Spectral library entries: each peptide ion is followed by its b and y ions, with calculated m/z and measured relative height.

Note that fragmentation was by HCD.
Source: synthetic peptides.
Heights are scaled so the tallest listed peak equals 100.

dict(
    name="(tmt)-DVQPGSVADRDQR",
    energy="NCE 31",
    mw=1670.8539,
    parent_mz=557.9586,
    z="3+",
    peak_mz=[175.119,287.656,303.178,345.197,444.266,550.776,572.324,627.836,664.339,685.349,749.378,813.430,1098.563],
    RelativeIntensity=[2,8,42,2,2,2,8,1,4,100,4,2,3],
    annotation=["y1","y4 2+","y2","b1","b2","y10 2+","b3","b10 2+","y12 2+","b11 2+","b12 2+","b6","b9"]
)

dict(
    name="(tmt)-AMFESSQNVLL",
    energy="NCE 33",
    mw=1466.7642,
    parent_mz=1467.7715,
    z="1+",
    peak_mz=[301.207,432.248,579.316,708.359,795.391,882.423,1010.481,1124.524,1223.593,1336.677],
    RelativeIntensity=[24,38,32,62,39,29,36,100,54,22],
    annotation=["b1","b2","b3","b4","b5","b6","b7","b8","b9","b10"]
)

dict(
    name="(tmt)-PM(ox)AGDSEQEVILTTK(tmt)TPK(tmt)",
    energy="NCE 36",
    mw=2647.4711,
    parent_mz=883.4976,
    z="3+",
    peak_mz=[376.276,466.321,473.328,474.258,516.845,545.295,567.368,574.376,623.910,680.452,717.344,729.987,794.508,804.376,858.537,923.059,931.634,933.419,966.575,1024.088,1032.682,1038.058,1052.599,1061.477,1088.117,1088.582,1133.729,1190.520,1246.813,1289.588,1359.898,1402.672,1458.966,1515.756],
    RelativeIntensity=[14,4,100,3,5,2,11,12,9,6,9,3,2,4,2,1,8,9,7,2,10,3,3,4,2,6,18,9,13,6,6,3,2,2],
    annotation=["y1","y4 2+","y2","b2","y5 2+","b3","y6 2+","y3","y7 2+","y8 2+","b5","y9 2+","y10 2+","b6","y11 2+","y12 2+","y4","b7","y13 2+","y14 2+","y5","b15 2+","y15 2+","b8","y16 2+","b16 2+","y6","b9","y7","b10","y8","b11","y9","b12"]
)

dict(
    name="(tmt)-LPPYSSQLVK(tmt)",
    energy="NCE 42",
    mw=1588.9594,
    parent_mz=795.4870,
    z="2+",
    peak_mz=[343.254,376.276,440.307,475.344,575.837,588.428,624.363,700.423,716.487,787.455,803.519,874.487,890.551,1002.546,1053.614,1115.630,1150.667,1247.720],
    RelativeIntensity=[96,100,12,59,5,40,16,3,12,2,17,3,25,3,12,1,14,18],
    annotation=["b1","y1","b2","y2","y8 2+","y3","y9 2+","b4","y4","b5","y5","b6","y6","b7","y7","b8","y8","y9"]
)

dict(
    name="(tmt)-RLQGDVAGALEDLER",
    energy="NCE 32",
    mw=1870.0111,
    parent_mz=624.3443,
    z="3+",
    peak_mz=[175.119,193.639,250.181,304.162,314.211,342.721,386.271,387.703,400.235,417.246,449.769,485.288,499.355,513.798,532.273,549.317,605.859,661.315,670.380,727.894,774.399,784.436,799.462,845.436,848.957,898.531,902.458,969.568,973.495,1026.589,1072.563,1097.626],
    RelativeIntensity=[20,2,1,2,2,1,1,2,100,27,14,17,1,15,11,24,13,15,11,43,22,5,5,4,7,2,16,2,10,2,14,2],
    annotation=["y1","b1 2+","b2 2+","y2","b3 2+","b4 2+","b1","y6 2+","b5 2+","y3","b6 2+","b7 2+","b2","b8 2+","y4","b9 2+","b10 2+","y5","b11 2+","b12 2+","y6","b13 2+","b5","y7","b14 2+","b6","y8","b7","y9","b8","y10","b9"]
)

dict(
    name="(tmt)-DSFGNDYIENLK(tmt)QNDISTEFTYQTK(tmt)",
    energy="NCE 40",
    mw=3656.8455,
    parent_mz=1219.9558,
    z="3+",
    peak_mz=[345.197,376.276,432.229,477.323,579.298,605.382,636.319,750.362,768.445,865.389,869.493,927.986,992.015,1016.561,1028.452,1049.036,1081.081,1106.550,1137.623,1141.536,1145.604,1163.092,1246.652,1270.579,1321.653,1333.684,1384.622,1445.711,1446.768,1497.706,1675.838],
    RelativeIntensity=[68,56,43,55,21,34,15,16,24,100,20,12,5,16,36,5,3,28,2,16,9,3,6,13,3,10,10,3,9,5,3],
    annotation=["b1","y1","b2","y2","b3","y3","b4","b5","y4","b6","y5","b12 2+","b13 2+","y6","b7","b14 2+","y14 2+","b15 2+","y15 2+","b8","y7","b16 2+","y8","b9","b19 2+","y9","b10","b21 2+","y10","b11","y12"]
)

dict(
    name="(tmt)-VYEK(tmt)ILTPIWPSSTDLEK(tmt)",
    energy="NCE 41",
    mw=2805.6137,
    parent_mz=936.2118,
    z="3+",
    peak_mz=[329.239,376.276,489.805,492.302,505.318,546.347,602.889,618.402,621.345,653.413,701.939,733.429,758.481,834.477,921.509,978.602,1008.541,1091.687,1105.594,1204.771,1291.673,1305.818,1501.810],
    RelativeIntensity=[43,89,79,13,51,88,98,76,28,100,14,25,22,17,22,41,24,16,54,13,6,9,5],
    annotation=["b1","y1","b4 2+","b2","y2","b5 2+","b6 2+","y3","b3","b7 2+","b8 2+","y4","b9 2+","y5","y6","b4","y7","b5","y8","b6","y9","b7","y11"]
)

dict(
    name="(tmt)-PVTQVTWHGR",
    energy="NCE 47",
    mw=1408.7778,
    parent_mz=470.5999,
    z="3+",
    peak_mz=[175.119,185.103,232.140,327.223,369.199,426.291,527.339,555.279,655.398,754.466,755.395],
    RelativeIntensity=[47,11,36,10,45,100,51,25,29,3,5],
    annotation=["y1","y3 2+","y2","b1","y3","b2","b3","y4","b4","b5","y6"]
)

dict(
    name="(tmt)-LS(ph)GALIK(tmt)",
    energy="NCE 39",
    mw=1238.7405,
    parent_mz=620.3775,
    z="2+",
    peak_mz=[343.254,376.276,489.360,510.253,567.274,602.444,638.311,673.481,730.502,751.395,864.479],
    RelativeIntensity=[54,100,41,5,3,21,6,8,37,4,3],
    annotation=["b1","y1","y2","b2","b3","y3","b4","y4","y5","b5","b6"]
)

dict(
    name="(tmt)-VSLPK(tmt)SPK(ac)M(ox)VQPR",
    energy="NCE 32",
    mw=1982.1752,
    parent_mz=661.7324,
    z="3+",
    peak_mz=[175.119,272.172,329.239,400.230,416.271,492.336,499.299,529.355,535.852,584.379,646.334,669.431,727.921,742.949,784.463,792.483,827.979,856.513,905.039,1000.524],
    RelativeIntensity=[15,36,63,7,45,66,9,57,100,7,6,74,49,23,8,17,40,28,10,10],
    annotation=["y1","y2","b1","y3","b2","b5 2+","y4","b3","b6 2+","b7 2+","y5","b8 2+","y10 2+","b9 2+","y11 2+","b10 2+","y12 2+","b11 2+","b12 2+","y8"]
)

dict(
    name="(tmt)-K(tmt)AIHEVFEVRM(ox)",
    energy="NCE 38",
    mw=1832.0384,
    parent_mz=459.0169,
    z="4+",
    peak_mz=[166.053,294.218,303.541,322.154,329.736,346.555,379.578,386.278,421.223,454.808,519.329,550.265,568.863,587.428,642.397,658.465,697.334,706.919,771.549,796.402],
    RelativeIntensity=[2,10,16,1,31,18,4,100,9,71,32,9,4,2,1,3,10,1,5,2],
    annotation=["y1","b1 2+","b4 3+","y2","b2 2+","b5 3+","b6 3+","b3 2+","y3","b4 2+","b5 2+","y4","b6 2+","b1","b7 2+","b2","y5","b8 2+","b3","y6"]
)

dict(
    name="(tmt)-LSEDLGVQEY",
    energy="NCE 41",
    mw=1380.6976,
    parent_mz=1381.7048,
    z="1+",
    peak_mz=[182.081,343.254,430.286,559.329,674.356,787.440,844.461,943.530],
    RelativeIntensity=[3,22,14,14,100,12,22,2],
    annotation=["y1","b1","b2","b3","b4","b5","b6","b7"]
)